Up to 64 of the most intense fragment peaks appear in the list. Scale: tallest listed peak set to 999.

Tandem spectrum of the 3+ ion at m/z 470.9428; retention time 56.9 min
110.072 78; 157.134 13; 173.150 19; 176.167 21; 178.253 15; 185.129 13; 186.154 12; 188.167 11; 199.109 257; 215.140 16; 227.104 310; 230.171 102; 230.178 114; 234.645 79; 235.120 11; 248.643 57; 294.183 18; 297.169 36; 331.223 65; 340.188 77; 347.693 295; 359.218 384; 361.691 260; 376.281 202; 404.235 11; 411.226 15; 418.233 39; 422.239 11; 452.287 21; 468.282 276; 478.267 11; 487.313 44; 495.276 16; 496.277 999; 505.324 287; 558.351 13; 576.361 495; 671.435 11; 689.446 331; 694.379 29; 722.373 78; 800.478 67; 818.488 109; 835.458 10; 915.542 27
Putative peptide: [TMT6plex]-EHPELAEK[TMT6plex] [good]
Mods: a TMT 6/10/11-plex tag on the N-terminus and a TMT 6/10/11-plex tag on K8 | Molecular formula: C57[13C]8H105N13[15N]2O19 | Intensity explained: 88% | Backbone bonds with an ion: 7 of 7 | Organism: Desulfitobacterium hafniense | Order not fixed by the main ion series: none
Identified fragments: 110.07 (H immonium), 157.13 (int. LA-CO), 185.13 (int. LA), 199.11 (int. PE-CO), 227.10 (int. PE), 230.17 (cleaved tag), 235.12 (int. HP), 248.64 (b2++), 297.17 (b3++), 331.22 (a1+), 340.19 (int. PEL), 359.22 (b1+), 361.69 (b4++), 376.28 (y1+), 411.23 (int. PELA), 418.23 (b5++), 468.28 (a2+), 478.27 (b2-H2O+), 487.31 (y2-H2O+), 496.28 (b2+), 505.32 (y2+), 558.35 (y3-H2O+), 576.36 (y3+), 671.44 (y4-H2O+), 689.45 (y4+), 694.38 (a4+), 722.37 (b4+), 800.48 (y5-H2O+), 818.49 (y5+), 835.46 (b5+), 915.54 (y6+)

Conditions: Organism: Desulfitobacterium hafniense DCB-2. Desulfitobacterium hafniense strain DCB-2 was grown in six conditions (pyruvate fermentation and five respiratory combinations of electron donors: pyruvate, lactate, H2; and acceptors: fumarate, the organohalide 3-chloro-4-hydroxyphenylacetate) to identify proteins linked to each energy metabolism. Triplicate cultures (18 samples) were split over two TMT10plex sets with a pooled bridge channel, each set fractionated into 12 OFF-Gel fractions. Experimental condition: strain: DCB-2; material: cells; extract: OFF-Gel peptide fraction; fraction: 03. Protein digestion was performed with trypsin. Instrument: Orbitrap Fusion Lumos, HCD.